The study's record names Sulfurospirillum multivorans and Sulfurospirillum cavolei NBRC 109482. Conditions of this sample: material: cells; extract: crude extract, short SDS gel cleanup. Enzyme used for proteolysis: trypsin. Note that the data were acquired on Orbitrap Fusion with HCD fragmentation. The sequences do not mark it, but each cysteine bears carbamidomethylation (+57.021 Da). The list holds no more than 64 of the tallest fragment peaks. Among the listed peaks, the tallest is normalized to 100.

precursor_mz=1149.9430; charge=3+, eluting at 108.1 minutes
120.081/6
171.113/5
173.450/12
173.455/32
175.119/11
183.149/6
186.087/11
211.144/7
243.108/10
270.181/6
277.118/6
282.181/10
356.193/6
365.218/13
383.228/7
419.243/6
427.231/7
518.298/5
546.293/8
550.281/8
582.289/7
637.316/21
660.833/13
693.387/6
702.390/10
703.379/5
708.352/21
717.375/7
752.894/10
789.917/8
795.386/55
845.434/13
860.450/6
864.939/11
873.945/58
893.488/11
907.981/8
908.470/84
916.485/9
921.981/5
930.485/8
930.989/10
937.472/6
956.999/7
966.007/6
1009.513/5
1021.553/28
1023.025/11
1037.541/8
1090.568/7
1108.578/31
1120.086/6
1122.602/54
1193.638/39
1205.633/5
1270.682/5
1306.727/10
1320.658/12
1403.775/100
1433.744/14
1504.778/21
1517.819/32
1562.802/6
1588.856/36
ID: VGLFEPIHGSAPDIAGQGIANPLATILSASMMLR
Conf.: 99%
Calculated monoisotopic mass: 3446.8054 Da
Matched peaks:
m/z 120.08: immonium F
m/z 171.11: int(GL)
m/z 175.12: y1
m/z 183.15: int(PI-CO)
m/z 186.09: int(GQ)
m/z 211.14: int(PI)
m/z 243.11: int(GQG)
m/z 270.18: b3
m/z 277.12: int(FE)
m/z 282.18: int(PLA)
m/z 356.19: int(GQGI)
m/z 383.23: int(PLAT)
m/z 419.24: y3
m/z 518.30: a5
m/z 546.29: b5
m/z 550.28: y4
m/z 582.29: int(PDIAGQ)
m/z 637.32: y5
m/z 660.83: b13²⁺
m/z 693.39: y13-H2O²⁺
m/z 702.39: y13²⁺
m/z 708.35: y6
m/z 717.38: b14²⁺
m/z 752.89: b15²⁺
m/z 795.39: y7
m/z 845.43: b17²⁺
m/z 864.94: b18-H2O²⁺
m/z 873.95: b18²⁺
m/z 893.49: b8
m/z 908.47: y8
m/z 921.98: b19-NH3²⁺
m/z 930.49: b19²⁺
m/z 930.99: b19²⁺ iso1
m/z 957.00: b20-H2O²⁺
m/z 966.01: b20²⁺
m/z 1021.55: y9
m/z 1023.03: b21²⁺
m/z 1037.54: b10
m/z 1090.57: b11-H2O
m/z 1108.58: b11
m/z 1122.60: y10
m/z 1193.64: y11
m/z 1205.63: b12
m/z 1270.68: b26²⁺
m/z 1306.73: y12
m/z 1320.66: b13
m/z 1403.78: y13
m/z 1433.74: b14
m/z 1504.78: b15
m/z 1517.82: y14
m/z 1588.86: y15